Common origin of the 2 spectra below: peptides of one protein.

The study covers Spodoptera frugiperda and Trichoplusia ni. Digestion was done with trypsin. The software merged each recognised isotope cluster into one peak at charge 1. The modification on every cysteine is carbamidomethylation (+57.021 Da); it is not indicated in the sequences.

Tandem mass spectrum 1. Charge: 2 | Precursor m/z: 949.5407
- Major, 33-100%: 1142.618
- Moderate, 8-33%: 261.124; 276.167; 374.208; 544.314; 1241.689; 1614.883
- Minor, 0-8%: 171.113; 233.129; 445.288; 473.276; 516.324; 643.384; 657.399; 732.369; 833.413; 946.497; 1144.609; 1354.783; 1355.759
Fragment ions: 276.167 -> y2 +TR; 732.369 -> y8; 833.413 -> y9 +T; 946.497 -> y10 +L; 1142.618 -> y12 +PV; 1241.689 -> y13 +V; 1354.783 -> y14 +L; 1614.883 -> y16 +PY; 171.113 -> b2 +AV; 544.314 -> b5 +LPY; 657.399 -> b6 +L; 233.129 -> internal-PY-CO; 261.124 -> internal-PY; 374.208 -> internal-LPY; 473.276 -> internal-VLPY
Shortlist:
- AVLPYLVPVLTGGGAVDTR (0.99)

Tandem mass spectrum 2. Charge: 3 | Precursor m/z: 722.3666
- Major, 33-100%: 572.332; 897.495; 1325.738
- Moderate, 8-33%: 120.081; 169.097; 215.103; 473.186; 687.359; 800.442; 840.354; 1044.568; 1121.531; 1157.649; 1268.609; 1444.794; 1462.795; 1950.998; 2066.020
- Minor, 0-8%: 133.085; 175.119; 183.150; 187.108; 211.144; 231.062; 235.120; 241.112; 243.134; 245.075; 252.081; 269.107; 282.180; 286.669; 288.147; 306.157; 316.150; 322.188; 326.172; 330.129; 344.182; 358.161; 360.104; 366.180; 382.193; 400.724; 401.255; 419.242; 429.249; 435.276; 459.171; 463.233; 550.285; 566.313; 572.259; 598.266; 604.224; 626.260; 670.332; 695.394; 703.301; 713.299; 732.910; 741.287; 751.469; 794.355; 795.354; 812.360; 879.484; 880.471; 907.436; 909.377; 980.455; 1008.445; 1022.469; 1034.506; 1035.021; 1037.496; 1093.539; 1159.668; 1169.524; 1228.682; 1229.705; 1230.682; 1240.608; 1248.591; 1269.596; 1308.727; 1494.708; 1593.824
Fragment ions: 175.119 -> y1 +R; 322.188 -> y2 +F; 435.276 -> y3 +I; 572.332 -> y4 +H; 286.669 -> y4++; 687.359 -> y5 +D; 344.182 -> y5++; 800.442 -> y6 +I; 400.724 -> y6++; 897.495 -> y7 +P; 1044.568 -> y8 +F; 1157.649 -> y9 +L; 1228.682 -> y10 +A; 1325.738 -> y11 +P; 1462.795 -> y12 +H; 1593.824 -> y13 +M; 1950.998 -> y16 +DEL; 2066.020 -> y17 +D; 215.103 -> b2 +VD; 330.129 -> b3 +D; 459.171 -> b4 +E; 572.259 -> b5 +L; 703.301 -> b6 +M; 840.354 -> b7 +H; 1008.445 -> b9 +PA; 1121.531 -> b10 +L; 1268.609 -> b11 +F; 670.332 -> y5-NH3; 879.484 -> y7-H2O; 880.471 -> y7-NH3; 1444.794 -> y12-H2O; 187.108 -> a2; 812.360 -> a7; 980.455 -> a9; 1093.539 -> a10; 1240.608 -> a11; 169.097 -> internal-PA; 183.150 -> internal-PI-CO; 211.144 -> internal-PI; 231.062 -> internal-DD; 235.120 -> internal-HP; 241.112 -> internal-MH-CO; 243.134 -> internal-EL; 245.075 -> internal-DE; 269.107 -> internal-MH; 282.180 -> internal-PAL; 306.157 -> internal-HPA; 326.172 -> internal-PID; 358.161 -> internal-DEL; 360.104 -> internal-DDE; 366.180 -> internal-IDH; 382.193 -> internal-LMH; 419.242 -> internal-HPAL; 429.249 -> internal-PALF; 463.233 -> internal-PIDH; 473.186 -> internal-DDEL; 120.081 -> immonium F
Shortlist:
- VDDELMHPALFPIDHIFR (0.99)

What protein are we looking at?
EIF-2-alpha kinase activator GCN1 (LOC113504678, A0A7E5WRW0, Trichoplusia ni).